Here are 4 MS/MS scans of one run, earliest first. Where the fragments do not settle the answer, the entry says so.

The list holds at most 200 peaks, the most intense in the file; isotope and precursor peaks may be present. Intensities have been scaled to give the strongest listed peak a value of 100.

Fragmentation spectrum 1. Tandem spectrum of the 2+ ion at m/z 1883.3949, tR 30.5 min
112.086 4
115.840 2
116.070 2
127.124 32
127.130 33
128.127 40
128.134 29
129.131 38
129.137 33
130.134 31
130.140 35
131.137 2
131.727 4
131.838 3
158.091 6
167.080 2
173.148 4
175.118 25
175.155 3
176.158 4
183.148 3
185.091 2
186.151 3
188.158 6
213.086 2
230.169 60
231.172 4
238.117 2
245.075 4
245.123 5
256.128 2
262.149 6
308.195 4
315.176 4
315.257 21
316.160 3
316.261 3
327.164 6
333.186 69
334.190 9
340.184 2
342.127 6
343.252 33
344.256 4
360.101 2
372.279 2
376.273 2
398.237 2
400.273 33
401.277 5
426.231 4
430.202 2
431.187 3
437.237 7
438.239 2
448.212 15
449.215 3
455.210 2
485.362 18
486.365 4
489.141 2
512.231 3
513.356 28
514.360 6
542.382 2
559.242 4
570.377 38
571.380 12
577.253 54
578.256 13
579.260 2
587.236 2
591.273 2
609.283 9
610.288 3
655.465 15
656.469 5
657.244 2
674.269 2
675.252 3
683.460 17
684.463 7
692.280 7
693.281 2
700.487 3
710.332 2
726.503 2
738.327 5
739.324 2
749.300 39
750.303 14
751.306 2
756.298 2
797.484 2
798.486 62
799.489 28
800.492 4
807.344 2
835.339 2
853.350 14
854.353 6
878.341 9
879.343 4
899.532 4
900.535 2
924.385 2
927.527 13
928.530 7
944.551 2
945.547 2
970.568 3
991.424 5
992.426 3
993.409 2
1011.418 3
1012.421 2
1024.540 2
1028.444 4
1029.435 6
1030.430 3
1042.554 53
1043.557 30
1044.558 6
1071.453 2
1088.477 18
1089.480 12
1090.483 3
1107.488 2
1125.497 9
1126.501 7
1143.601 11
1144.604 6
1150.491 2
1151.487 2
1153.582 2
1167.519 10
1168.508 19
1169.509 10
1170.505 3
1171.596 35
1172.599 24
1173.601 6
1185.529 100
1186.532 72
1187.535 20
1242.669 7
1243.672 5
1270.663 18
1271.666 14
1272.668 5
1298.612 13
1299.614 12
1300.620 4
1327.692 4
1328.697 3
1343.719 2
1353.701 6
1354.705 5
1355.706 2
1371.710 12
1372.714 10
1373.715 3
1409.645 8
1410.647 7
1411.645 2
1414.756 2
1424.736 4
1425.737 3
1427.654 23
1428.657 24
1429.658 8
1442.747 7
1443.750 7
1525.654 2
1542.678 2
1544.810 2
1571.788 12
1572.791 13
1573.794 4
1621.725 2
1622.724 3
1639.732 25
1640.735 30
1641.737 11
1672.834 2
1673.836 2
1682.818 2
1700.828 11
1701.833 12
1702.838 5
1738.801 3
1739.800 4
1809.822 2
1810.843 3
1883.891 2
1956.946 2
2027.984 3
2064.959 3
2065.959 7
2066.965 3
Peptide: [+229.1629]-LGLGIDEDEVTAEEPSAAVPDEIPPLEGDEDASR picked at isotope +1 (0.99)
Interpreted peaks: R-NH3 immonium = 112.086; reporter ion = 127.124; reporter ion = 127.130; reporter ion = 128.127; reporter ion = 128.134; reporter ion = 129.131; reporter ion = 129.137; reporter ion = 130.134; reporter ion = 130.140; reporter ion = 131.137; y1-NH3 = 158.091; int(PS-H2O) = 167.080; y1 = 175.118; int(PS) = 185.091; int(PD) = 213.086; whole tag = 230.169; whole tag M+1 = 231.172; int(PSA-H2O) = 238.117; int(DE) = 245.075; y2-NH3 = 245.123; int(PSA) = 256.128; y2 = 262.149; int(IPP) = 308.195; y3-H2O = 315.176; a1 = 315.257; y3-NH3 = 316.160; a1 M+1 = 316.261; int(PSAA) = 327.164; y3 = 333.186; y3 M+1 = 334.190; int(EIP) = 340.184; int(PDE) = 342.127; b1 = 343.252; b1 M+1 = 344.256; int(DED) = 360.101; a2 = 372.279; b2 = 400.273; b2 M+1 = 401.277; int(PSAAV) = 426.231; y4-H2O = 430.202; y4-NH3 = 431.187; int(EIPP) = 437.237; int(EIPP) M+1 = 438.239; y4 = 448.212; y4 M+1 = 449.215; int(PDEI) = 455.210; a3 = 485.362; a3 M+1 = 486.365; int(DEDE) = 489.141; int(PLEGD) = 512.231; b3 = 513.356; b3 M+1 = 514.360; a4 = 542.382; y5-H2O = 559.242; b4 = 570.377; b4 M+1 = 571.380; y5 = 577.253; y5 M+1 = 578.256; y5 M+2 = 579.260; int(PPLEGD) = 609.283; int(PPLEGD) M+1 = 610.288; a5 = 655.465; a5 M+1 = 656.469; y6-H2O = 674.269; y6-NH3 = 675.252; b5 = 683.460; b5 M+1 = 684.463; y6 = 692.280; y6 M+1 = 693.281; y7 = 749.300; y7 M+1 = 750.303; y7 M+2 = 751.306; b6 = 798.486; b6 M+1 = 799.489; b6 M+2 = 800.492; y8 = 878.341; y8 M+1 = 879.343; a7 = 899.532; a7 M+1 = 900.535; b7 = 927.527; b7 M+1 = 928.530; y9 = 991.424; y9 M+1 = 992.426; b8-H2O = 1024.540; b8 = 1042.554; b8 M+1 = 1043.557; b8 M+2 = 1044.558; y10-NH3 = 1071.453; y10 = 1088.477; y10 M+1 = 1089.480; y10 M+2 = 1090.483; a9 = 1143.601; a9 M+1 = 1144.604; b9-H2O = 1153.582; y11-H2O = 1167.519; y11-NH3 = 1168.508; y11-NH3 M+1 = 1169.509; y11-NH3 M+2 = 1170.505; b9 = 1171.596; b9 M+1 = 1172.599; b9 M+2 = 1173.601; y11 = 1185.529; y11 M+1 = 1186.532; y11 M+2 = 1187.535; a10 = 1242.669; a10 M+1 = 1243.672; b10 = 1270.663; b10 M+1 = 1271.666; b10 M+2 = 1272.668; y12 = 1298.612; y12 M+1 = 1299.614; y12 M+2 = 1300.620; a11 = 1343.719; b11-H2O = 1353.701; b11-H2O M+1 = 1354.705; b11-H2O M+2 = 1355.706; b11 = 1371.710; b11 M+1 = 1372.714; b11 M+2 = 1373.715; y13-H2O = 1409.645; y13-H2O M+1 = 1410.647; y13-H2O M+2 = 1411.645; a12 = 1414.756; b12-H2O = 1424.736; b12-H2O M+1 = 1425.737; y13 = 1427.654; y13 M+1 = 1428.657; y13 M+2 = 1429.658; b12 = 1442.747; b12 M+1 = 1443.750; y14-NH3 = 1525.654; y14 = 1542.678; b13 = 1571.788; b13 M+1 = 1572.791; b13 M+2 = 1573.794; y15-H2O = 1621.725; y15-H2O M+1 = 1622.724; y15 = 1639.732; y15 M+1 = 1640.735; y15 M+2 = 1641.737; a14 = 1672.834; a14 M+1 = 1673.836; b14-H2O = 1682.818; b14 = 1700.828; b14 M+1 = 1701.833; b14 M+2 = 1702.838; y16 = 1738.801; y16 M+1 = 1739.800; y17 = 1809.822; y20 = 2064.959; y20 M+1 = 2065.959; y20 M+2 = 2066.965

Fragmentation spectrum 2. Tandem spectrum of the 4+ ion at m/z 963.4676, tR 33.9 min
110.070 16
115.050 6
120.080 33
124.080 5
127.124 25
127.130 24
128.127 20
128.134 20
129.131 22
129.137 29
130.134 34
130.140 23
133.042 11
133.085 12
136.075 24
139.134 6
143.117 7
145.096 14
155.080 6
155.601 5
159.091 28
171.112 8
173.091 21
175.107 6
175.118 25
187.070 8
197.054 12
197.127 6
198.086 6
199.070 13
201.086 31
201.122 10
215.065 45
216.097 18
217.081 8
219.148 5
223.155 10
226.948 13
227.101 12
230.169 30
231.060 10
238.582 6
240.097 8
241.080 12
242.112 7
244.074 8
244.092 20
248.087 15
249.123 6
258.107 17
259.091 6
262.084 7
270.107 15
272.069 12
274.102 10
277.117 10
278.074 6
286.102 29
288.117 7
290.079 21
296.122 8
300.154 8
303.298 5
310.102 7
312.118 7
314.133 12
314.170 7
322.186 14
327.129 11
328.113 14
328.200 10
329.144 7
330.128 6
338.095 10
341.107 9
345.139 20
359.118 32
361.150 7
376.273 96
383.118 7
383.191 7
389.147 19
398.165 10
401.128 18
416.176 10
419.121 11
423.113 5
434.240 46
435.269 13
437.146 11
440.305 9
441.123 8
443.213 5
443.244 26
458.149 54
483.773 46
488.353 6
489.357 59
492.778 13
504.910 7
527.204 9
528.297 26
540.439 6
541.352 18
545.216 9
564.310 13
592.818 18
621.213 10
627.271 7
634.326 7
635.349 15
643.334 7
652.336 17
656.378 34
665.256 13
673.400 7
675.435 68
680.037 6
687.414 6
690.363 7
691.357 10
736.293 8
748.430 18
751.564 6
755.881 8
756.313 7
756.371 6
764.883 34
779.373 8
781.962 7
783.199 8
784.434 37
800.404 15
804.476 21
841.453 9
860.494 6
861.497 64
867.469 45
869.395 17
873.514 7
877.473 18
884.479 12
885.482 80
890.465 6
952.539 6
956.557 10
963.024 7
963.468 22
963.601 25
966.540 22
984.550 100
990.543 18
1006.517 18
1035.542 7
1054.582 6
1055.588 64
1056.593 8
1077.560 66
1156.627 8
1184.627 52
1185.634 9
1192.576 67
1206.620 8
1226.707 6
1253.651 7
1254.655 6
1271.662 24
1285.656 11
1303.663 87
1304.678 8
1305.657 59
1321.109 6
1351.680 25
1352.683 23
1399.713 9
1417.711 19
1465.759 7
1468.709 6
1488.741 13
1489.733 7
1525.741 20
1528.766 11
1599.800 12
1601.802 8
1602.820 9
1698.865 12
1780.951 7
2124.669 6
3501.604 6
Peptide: [+229.1629]-PLTDQTVAESQEAVFEC[+57.0215]EVANPESEGEWLK[+229.1629] (0.99)
Interpreted peaks: F immonium = 120.080; reporter ion = 127.124; reporter ion = 127.130; reporter ion = 128.127; reporter ion = 128.134; reporter ion = 129.131; reporter ion = 129.137; reporter ion = 130.134; reporter ion = 130.140; C(cam) immonium = 133.042; int(VA-CO) = 143.117; W immonium = 159.091; int(VA) = 171.112; int(AE-CO) = 173.091; int(EG) = 187.070; int(SQ-H2O) = 198.086; int(TD-H2O) = 199.070; int(AE) = 201.086; int(TV) = 201.122; int(SQ) = 216.097; int(TD) = 217.081; int(PE) = 227.101; whole tag = 230.169; int(QE-H2O) = 240.097; int(DQ) = 244.092; int(FE-CO) = 249.123; int(QE) = 258.107; int(EC[+57.0215]-CO) = 262.084; int(AES-H2O) = 270.107; int(EC[+57.0215]-H2O) = 272.069; int(SEG) = 274.102; int(FE) = 277.117; int(AES) = 288.117; int(EC[+57.0215]) = 290.079; int(PES-H2O) = 296.122; int(VAE) = 300.154; int(PES) = 314.133; int(TDQ-H2O) = 327.129; int(QEA) = 329.144; int(TDQ) = 345.139; y1 = 376.273; int(C[+57.0215]EV) = 389.147; int(AESQ) = 416.176; int(EC[+57.0215]E) = 419.121; int(FEC[+57.0215]) = 437.146; b2 = 440.305; y2 = 489.357; b3 = 541.352; y9-H2O^2 = 643.334; y9^2 = 652.336; b4 = 656.378; y3 = 675.435; b5 = 784.434; y4 = 804.476; y5 = 861.497; b6-H2O = 867.469; b6 = 885.482; a7 = 956.557; p^4 = 963.468; b7-H2O = 966.540; b7 = 984.550; y6 = 990.543; b8 = 1055.588; b8 M+1 = 1056.593; a9 = 1156.627; b9 = 1184.627; b9 M+1 = 1185.634; y8 = 1206.620; b10-H2O = 1253.651; b10-H2O M+1 = 1254.655; b10 = 1271.662; y9-H2O = 1285.656; y9 = 1303.663; y9 M+1 = 1304.678; b11 = 1399.713; y10 = 1417.711; y11 = 1488.741; y11 M+1 = 1489.733; b12 = 1528.766; b13 = 1599.800; b14 = 1698.865

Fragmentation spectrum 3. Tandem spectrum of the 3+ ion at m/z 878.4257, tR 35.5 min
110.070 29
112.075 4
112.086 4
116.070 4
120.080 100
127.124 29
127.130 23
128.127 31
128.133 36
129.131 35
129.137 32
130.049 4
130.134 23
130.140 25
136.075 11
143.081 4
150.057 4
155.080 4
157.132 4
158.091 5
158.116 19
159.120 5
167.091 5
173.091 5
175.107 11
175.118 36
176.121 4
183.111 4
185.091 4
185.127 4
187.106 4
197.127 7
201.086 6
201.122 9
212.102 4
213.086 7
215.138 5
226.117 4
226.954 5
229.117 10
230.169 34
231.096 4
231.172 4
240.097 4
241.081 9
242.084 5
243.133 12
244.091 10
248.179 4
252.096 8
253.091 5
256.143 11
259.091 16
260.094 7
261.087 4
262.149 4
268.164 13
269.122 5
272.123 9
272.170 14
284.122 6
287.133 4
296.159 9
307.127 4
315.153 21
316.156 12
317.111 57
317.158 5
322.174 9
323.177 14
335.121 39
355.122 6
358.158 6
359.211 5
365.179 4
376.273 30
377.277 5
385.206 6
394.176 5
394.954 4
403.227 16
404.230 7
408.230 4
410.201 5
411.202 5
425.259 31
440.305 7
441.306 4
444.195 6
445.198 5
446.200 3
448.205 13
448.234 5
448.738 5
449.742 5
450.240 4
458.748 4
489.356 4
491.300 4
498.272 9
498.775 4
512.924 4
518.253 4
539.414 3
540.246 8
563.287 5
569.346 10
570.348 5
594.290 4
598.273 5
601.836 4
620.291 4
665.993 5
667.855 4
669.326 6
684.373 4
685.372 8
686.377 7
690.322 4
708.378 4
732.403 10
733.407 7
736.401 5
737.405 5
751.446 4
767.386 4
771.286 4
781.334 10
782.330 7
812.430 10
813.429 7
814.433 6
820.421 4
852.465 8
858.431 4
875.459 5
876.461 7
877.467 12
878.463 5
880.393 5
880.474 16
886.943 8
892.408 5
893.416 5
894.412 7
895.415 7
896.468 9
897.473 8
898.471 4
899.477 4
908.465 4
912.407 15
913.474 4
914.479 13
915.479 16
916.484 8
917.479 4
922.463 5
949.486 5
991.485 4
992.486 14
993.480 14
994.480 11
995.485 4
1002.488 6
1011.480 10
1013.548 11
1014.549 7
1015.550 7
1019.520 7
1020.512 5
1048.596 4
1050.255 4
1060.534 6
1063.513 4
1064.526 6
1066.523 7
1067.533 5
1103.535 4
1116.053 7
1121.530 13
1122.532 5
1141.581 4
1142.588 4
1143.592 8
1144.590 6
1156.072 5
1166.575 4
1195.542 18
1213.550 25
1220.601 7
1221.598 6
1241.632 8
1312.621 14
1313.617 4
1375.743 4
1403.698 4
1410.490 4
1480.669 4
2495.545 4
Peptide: [+229.1629]-PLEDQTVEEEATAVLEC[+57.0215]EVSR (0.55)
Interpreted peaks: R-NH3 immonium = 112.086; reporter ion = 127.124; reporter ion = 127.130; reporter ion = 128.127; reporter ion = 128.133; reporter ion = 129.131; reporter ion = 129.137; reporter ion = 130.134; reporter ion = 130.140; y1-NH3 = 158.091; y1 = 175.118; y1 M+1 = 176.121; whole tag = 230.169; whole tag M+1 = 231.172; y2 = 262.149; b2 = 440.305; b2 M+1 = 441.306; b3 = 569.346; b3 M+1 = 570.348; b4 = 684.373; b5 = 812.430; b5 M+1 = 813.429; b5 M+2 = 814.433; y7 = 892.408; y7 M+1 = 893.416; b6 = 913.474; y8 = 991.485; b8 = 1141.581; b8 M+1 = 1142.588

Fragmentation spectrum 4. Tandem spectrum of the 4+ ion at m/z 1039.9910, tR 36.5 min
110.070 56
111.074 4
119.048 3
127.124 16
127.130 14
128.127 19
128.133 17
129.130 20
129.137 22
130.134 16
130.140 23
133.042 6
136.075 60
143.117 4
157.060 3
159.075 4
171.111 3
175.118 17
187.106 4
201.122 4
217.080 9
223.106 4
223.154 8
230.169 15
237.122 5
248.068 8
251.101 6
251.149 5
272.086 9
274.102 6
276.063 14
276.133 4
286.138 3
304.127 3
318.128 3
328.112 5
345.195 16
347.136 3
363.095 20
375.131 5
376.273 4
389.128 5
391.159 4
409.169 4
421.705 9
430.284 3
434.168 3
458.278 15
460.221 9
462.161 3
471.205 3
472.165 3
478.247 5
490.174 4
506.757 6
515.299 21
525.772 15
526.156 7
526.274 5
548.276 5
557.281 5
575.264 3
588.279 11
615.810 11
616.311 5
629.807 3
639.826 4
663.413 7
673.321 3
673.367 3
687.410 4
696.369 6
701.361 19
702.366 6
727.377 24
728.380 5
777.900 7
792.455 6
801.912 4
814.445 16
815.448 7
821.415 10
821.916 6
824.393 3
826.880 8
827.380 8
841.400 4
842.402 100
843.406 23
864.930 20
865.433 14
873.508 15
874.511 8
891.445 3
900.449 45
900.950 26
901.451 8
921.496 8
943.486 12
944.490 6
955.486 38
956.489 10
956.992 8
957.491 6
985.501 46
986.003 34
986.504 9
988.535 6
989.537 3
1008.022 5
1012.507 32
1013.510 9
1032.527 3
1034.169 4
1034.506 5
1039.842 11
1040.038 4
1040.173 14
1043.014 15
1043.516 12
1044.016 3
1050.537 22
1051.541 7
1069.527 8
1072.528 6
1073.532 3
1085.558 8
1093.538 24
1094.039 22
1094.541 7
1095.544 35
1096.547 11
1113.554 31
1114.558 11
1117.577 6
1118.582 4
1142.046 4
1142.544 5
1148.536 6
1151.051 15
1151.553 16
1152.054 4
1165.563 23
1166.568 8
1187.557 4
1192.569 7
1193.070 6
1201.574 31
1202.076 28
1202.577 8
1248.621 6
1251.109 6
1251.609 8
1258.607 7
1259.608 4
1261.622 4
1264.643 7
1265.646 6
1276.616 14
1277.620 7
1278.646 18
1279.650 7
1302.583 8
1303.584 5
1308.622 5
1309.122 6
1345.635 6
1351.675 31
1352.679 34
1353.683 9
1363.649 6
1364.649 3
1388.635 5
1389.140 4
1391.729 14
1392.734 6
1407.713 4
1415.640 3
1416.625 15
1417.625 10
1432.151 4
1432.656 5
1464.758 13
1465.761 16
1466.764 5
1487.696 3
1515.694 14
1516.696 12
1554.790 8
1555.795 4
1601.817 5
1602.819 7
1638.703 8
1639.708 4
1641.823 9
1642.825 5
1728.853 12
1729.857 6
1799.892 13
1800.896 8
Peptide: [+229.1629]-DLGP[+15.9949]DDLGTYSC[+57.0215]DVTDTDGIASSYLIDEEEMK[+229.1629]R picked at isotope +2 (0.90)
Interpreted peaks: reporter ion = 127.124; reporter ion = 127.130; reporter ion = 128.127; reporter ion = 128.133; reporter ion = 129.130; reporter ion = 129.137; reporter ion = 130.134; reporter ion = 130.140; C(cam) immonium = 133.042; Y immonium = 136.075; y1 = 175.118; whole tag = 230.169; int(TDG) = 274.102; int(DLG) = 286.138; int(TDT) = 318.128; b1 = 345.195; int(SC[+57.0215]D) = 363.095; int(C[+57.0215]DV) = 375.131; int(DTDG) = 389.128; int(GTYS) = 409.169; a2 = 430.284; b2 = 458.278; int(SC[+57.0215]DV) = 462.161; b3 = 515.299; y6^2 = 525.772; int(YSC[+57.0215]D) = 526.156; y6^2 M+1 = 526.274; y8^2 = 639.826; y3 = 663.413; y9^2 = 696.369; y10^2 = 777.900; y4 = 792.455; y11^2 = 821.415; y11^2 M+1 = 821.916; y12^2 = 864.930; y12^2 M+1 = 865.433; y13-H2O^2 = 891.445; y13^2 = 900.449; y13^2 M+1 = 900.950; y13^2 M+2 = 901.451; y5 = 921.496; y15^2 = 985.501; y15^2 M+1 = 986.003; y15^2 M+2 = 986.504; y6-H2O = 1032.527; y16^2 = 1043.014; y16^2 M+1 = 1043.516; y16^2 M+2 = 1044.016; y6 = 1050.537; y6 M+1 = 1051.541; y17^2 = 1093.538; y17^2 M+1 = 1094.039; y17^2 M+2 = 1094.541; y18-H2O^2 = 1142.046; y18-H2O^2 M+1 = 1142.544; y7-NH3 = 1148.536; y18^2 = 1151.051; y18^2 M+1 = 1151.553; y18^2 M+2 = 1152.054; y7 = 1165.563; y7 M+1 = 1166.568; y19-H2O^2 = 1192.569; y19-H2O^2 M+1 = 1193.070; y19^2 = 1201.574; y19^2 M+1 = 1202.076; y19^2 M+2 = 1202.577; y20^2 = 1251.109; y20^2 M+1 = 1251.609; y8-NH3 = 1261.622; y8 = 1278.646; y8 M+1 = 1279.650; y21^2 = 1308.622; y21^2 M+1 = 1309.122; y22^2 = 1388.635; y22^2 M+1 = 1389.140; y9 = 1391.729; y9 M+1 = 1392.734; y23^2 = 1432.151; y23^2 M+1 = 1432.656; y10 = 1554.790; y10 M+1 = 1555.795; y11 = 1641.823; y11 M+1 = 1642.825; y12 = 1728.853; y12 M+1 = 1729.857; y13 = 1799.892; y13 M+1 = 1800.896

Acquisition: For digestion, trypsin was used. Fragmentation mode: HCD.